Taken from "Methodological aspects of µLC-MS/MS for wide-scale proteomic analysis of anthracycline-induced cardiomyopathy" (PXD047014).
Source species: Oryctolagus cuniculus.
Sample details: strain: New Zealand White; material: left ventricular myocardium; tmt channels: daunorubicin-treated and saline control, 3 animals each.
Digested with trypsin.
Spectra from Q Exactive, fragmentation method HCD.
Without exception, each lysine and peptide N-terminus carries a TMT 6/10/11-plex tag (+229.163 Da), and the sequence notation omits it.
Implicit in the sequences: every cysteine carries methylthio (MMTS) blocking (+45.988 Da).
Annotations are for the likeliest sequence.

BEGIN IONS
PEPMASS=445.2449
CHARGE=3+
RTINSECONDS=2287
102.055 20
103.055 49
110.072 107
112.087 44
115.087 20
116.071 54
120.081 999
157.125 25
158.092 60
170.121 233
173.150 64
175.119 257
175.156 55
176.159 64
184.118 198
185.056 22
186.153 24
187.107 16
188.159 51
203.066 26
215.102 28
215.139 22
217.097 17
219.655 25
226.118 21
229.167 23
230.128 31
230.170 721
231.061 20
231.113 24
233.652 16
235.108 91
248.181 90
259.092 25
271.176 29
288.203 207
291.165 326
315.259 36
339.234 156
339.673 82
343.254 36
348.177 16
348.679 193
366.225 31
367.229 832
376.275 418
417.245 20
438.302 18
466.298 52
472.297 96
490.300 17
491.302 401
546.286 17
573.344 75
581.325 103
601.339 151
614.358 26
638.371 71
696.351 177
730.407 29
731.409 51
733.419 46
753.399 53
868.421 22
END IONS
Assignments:
mz,ion
376.28,y1 +K
491.30,y2 +D
638.37,y3 +F
753.40,y4 +D
868.42,y5 +D
367.23,b1 +H
184.12,b1^2
466.30,b2 +V
233.65,b2^2
581.33,b3 +D
291.17,b3^2
696.35,b4 +D
348.68,b4^2
339.67,b4-H2O^2
339.23,a1
438.30,a2
187.11,int VD-CO
203.07,int DD-CO
215.10,int VD
231.06,int DD
110.07,Imm-H
120.08,Imm-F
230.17,cleaved tag
Assignment: HVDDFDK
Certainty: 99%
Formula: C54[13C]8H94N12[15N]2O18
Error: +3.7 ppm
Share of listed intensity explained: 69%
Source protein: Coiled-coil domain-containing protein 141 (CCDC141, G1TCQ3)
Location: 990-996
Species: Oryctolagus cuniculus
Stretches of unproven order: none